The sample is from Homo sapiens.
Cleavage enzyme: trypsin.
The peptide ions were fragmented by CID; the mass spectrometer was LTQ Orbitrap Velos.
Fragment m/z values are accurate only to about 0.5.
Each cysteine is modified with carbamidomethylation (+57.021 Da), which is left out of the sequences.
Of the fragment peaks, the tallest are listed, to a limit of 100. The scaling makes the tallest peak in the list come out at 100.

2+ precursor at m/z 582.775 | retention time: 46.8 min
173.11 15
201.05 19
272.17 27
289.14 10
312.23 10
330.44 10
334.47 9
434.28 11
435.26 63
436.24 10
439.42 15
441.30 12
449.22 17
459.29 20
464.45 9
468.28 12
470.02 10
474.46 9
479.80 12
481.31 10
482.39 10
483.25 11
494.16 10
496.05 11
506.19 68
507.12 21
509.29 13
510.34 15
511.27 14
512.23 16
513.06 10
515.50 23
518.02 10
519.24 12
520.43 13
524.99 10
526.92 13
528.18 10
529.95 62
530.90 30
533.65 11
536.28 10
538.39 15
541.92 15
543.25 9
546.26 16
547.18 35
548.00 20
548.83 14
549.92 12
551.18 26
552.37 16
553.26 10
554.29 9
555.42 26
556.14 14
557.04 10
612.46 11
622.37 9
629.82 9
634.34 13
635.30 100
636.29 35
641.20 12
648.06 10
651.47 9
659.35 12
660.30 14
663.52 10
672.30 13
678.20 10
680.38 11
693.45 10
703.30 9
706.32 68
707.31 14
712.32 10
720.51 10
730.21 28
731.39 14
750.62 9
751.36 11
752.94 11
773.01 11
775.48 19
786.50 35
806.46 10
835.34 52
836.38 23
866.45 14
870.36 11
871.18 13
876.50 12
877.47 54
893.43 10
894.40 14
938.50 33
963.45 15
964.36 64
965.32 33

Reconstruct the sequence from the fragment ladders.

Neutral precursor mass: 1163.535 Da, from m/z 582.775 at charge 2+.

Stepping through the y ions from the C-terminus, beginning from water plus a proton (19.018):
y2 272.17: +253.15 = possibly P + R (order not shown)
y3 435.26: +163.09 = Y
y4 506.19: +70.93 = A
y5 635.30: +129.11 = E
y6 706.32: +71.02 = A
y7 835.34: +129.02 = E
y8 964.36: +129.02 = E
Difference between MH+ and the last y ion: 200.18 = possibly A + E, or L/I + S, or T + V (order not shown)

Reading the b ions from the N-terminus, with a proton (1.007) as the start:
b2 201.05: +200.04 = possibly A + E, or L/I + S, or T + V (order not shown)
b4 459.29: +258.24 = possibly E + E
b6 659.35: +200.06 = possibly A + E, or L/I + S, or T + V (order not shown)
b7 730.21: +70.86 = A
b8 893.43: +163.22 = Y
From the final b ion to the whole peptide (MH+ minus water): 253.10 = possibly P + R (order not shown)

From these steps alone: (200.04 Da)EEAEAY(253.15 Da).

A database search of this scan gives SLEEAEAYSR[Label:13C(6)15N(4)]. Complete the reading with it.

- SL: calculated 200.116, observed 200.04
- SR[Label:13C(6)15N(4)]: calculated 253.141, observed 253.15
Total: 1163.533 Da calculated, 1163.535 Da from the precursor.

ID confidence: 0.99
Annotated peaks: a(2) = 173.11 | b(2) = 201.05 | y(2) = 272.17 | y(3) = 435.26 | y(3) iso1 = 436.24 | b(4) = 459.29 | y(4) = 506.19 | y(4) iso1 = 507.12 | b(5)-H2O = 512.23 | y(5) = 635.30 | y(5) iso1 = 636.29 | b(6)-H2O = 641.20 | b(6) = 659.35 | y(6) = 706.32 | y(6) iso1 = 707.31 | b(7)-H2O = 712.32 | b(7) = 730.21 | b(7) iso1 = 731.39 | y(7) = 835.34 | y(7) iso1 = 836.38 | b(8) = 893.43 | y(8) = 964.36 | y(8) iso1 = 965.32